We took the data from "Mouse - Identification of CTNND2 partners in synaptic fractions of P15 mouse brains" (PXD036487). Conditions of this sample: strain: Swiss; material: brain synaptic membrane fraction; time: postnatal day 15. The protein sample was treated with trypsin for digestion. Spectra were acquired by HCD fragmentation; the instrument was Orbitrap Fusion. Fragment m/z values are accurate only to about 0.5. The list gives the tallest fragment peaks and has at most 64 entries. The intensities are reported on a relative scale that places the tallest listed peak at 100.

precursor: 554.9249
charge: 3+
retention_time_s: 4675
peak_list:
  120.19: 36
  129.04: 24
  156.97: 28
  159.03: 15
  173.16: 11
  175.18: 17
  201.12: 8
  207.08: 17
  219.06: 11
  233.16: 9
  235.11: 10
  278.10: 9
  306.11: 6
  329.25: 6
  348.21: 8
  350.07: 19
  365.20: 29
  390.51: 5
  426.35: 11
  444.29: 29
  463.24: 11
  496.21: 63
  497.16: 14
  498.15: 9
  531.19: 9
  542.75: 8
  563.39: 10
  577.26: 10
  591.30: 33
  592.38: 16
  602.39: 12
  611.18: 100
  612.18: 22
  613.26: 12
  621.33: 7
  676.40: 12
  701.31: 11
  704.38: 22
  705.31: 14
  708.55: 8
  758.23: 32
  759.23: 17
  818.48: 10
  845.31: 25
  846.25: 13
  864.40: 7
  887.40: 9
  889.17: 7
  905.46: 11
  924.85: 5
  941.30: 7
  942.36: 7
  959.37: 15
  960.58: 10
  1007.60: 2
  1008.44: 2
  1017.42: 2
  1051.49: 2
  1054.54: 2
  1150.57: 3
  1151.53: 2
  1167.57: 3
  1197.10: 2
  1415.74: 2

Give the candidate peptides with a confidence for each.
KISDFLNSFDMSCR
Chance of being right: 0.99

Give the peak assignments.
120.19,imm F
175.18,y1
278.10,y2
306.11,y5^2
329.25,b3
348.21,y3-17
365.20,y3
444.29,b4 or b8-18^2
496.21,y4
497.16,y4 iso1
591.30,b5
592.38,b5 iso1
611.18,y5
612.18,y5 iso1
676.40,a6
704.38,b6
758.23,y6
759.23,y6 iso1
818.48,b7
845.31,y7
846.25,y7 iso1
905.46,b8
941.30,y8-18
942.36,y8-17
959.37,y8
1150.57,b10-17
1151.53,b10-17 iso1
1167.57,b10

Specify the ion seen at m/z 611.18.
For m/z 611.18, the assignment is y5: the last 5 residues (DMSCR), charge 1+.

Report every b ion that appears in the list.
b3, b5, b6, b7, b8 and b10.